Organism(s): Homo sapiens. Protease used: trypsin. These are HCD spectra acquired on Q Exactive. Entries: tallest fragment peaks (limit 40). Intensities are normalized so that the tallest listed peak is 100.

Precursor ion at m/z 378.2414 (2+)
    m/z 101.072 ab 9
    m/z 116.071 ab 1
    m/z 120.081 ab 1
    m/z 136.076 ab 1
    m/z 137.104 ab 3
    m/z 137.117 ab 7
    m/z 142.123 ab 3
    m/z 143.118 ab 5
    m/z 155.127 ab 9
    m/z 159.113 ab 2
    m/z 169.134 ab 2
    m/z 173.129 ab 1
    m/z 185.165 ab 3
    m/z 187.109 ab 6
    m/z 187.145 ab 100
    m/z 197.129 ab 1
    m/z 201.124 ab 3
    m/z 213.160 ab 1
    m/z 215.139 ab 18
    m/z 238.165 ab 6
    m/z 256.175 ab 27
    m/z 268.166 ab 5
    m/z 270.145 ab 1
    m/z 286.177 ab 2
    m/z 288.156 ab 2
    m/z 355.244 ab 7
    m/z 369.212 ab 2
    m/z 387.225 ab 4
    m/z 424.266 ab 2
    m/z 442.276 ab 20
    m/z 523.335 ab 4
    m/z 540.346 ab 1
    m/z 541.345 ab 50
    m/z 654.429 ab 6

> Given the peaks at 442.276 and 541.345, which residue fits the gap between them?
Gap: 99.069 | Match: valine (V) | Residue mass: 99.068

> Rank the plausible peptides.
{"TLVSVTK(+8)": "99%"}

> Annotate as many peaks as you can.
y1-H2O+ at 137.117; y1+ at 155.127; internal VS-CO at 159.113; internal VT-CO at 173.129; internal LV-CO at 185.165; internal VS at 187.109; a2+ at 187.145; b2-H2O+ at 197.129; internal VT at 201.124; internal LV at 213.160; b2+ at 215.139; y2-H2O+ at 238.165; y2+ at 256.175; internal VSV-H2O at 268.166; internal SVT-H2O at 270.145; internal VSV at 286.177; internal SVT at 288.156; y3+ at 355.244; internal VSVT at 387.225; y4-H2O+ at 424.266; y4+ at 442.276; y5-H2O+ at 523.335; y5+ at 541.345; y6+ at 654.429

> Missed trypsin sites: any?
Missed cleavages: none.

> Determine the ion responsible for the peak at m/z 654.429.
Peak at m/z 654.429, assigned y6+: the last 6 residues (LVSVTK), charge 1+.